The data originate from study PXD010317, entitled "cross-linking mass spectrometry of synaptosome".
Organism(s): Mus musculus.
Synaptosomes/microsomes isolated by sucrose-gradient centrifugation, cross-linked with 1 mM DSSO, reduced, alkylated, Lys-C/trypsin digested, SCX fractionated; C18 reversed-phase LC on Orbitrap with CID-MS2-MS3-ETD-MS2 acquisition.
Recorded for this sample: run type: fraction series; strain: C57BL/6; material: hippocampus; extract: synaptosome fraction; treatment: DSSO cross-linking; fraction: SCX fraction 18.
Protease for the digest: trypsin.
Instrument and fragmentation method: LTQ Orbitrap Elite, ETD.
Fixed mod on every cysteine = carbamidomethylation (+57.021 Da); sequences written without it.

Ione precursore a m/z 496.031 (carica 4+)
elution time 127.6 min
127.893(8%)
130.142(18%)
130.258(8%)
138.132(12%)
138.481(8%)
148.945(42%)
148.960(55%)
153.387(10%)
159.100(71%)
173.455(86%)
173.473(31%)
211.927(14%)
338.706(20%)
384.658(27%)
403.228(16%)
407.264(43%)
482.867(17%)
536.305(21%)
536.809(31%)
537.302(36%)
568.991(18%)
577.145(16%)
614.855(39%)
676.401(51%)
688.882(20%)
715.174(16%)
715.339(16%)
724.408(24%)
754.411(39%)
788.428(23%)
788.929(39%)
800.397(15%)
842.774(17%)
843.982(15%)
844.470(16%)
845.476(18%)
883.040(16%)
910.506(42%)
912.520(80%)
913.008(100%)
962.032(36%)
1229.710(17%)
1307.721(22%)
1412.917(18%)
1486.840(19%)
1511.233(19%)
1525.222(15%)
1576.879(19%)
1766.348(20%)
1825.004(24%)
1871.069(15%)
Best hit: LYLEAFRLPGEAPVIHR (prob. 99%)
Molecular formula: C93H145N25O23
Monoisotopic mass: 1980.0945 Da
Explained intensity: 39%
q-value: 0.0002
Source protein: Golgi-specific brefeldin A-resistance guanine nucleotide exchange factor 1 (Gbf1, Q6DFZ1)
Organism: Mus musculus
Precursor neutral mass: 1980.095 Da
Fragment annotation: 159.100: z(1) | 338.706: z(6)++ | 403.228: z(7)++ | 407.264: c(3) | 536.305: c(4) | 536.809: z(10)++ | 614.855: z(11)++ | 676.401: z(6) | 754.411: c(6) | 788.428: z(14)++ | 788.929: z(14)++ 13C | 843.982: c(15)++ | 910.506: c(7) | 912.520: c(16)++ | 1229.710: z(11)+H